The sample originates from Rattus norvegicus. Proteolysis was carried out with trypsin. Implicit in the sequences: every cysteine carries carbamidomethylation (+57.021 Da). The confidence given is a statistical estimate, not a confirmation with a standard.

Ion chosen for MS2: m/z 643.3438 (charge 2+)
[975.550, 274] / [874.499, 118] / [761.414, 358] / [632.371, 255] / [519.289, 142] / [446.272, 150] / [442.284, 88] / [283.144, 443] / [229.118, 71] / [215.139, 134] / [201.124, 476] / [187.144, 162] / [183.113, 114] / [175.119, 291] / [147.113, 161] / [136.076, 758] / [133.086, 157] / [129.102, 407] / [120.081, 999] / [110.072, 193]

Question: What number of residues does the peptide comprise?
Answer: It contains 11 residues.

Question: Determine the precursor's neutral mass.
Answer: 1284.673 Da. Working: subtract the proton mass 1.00728 from the m/z, then multiply by 2.

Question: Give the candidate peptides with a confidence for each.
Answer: FYTIQ(deam)ISSLGR (99%)

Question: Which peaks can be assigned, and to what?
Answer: {"175.119": "y1", "519.289": "y5", "632.371": "y6", "761.414": "y7", "874.499": "y8", "975.550": "y9", "283.144": "a2", "183.113": "IS-H2O internal", "187.144": "TI-CO internal", "201.124": "IS internal", "215.139": "TI internal", "120.081": "imm(F)", "136.076": "imm(Y)"}

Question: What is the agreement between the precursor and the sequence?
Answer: Computed m/z 643.3430, giving +1.3 ppm error.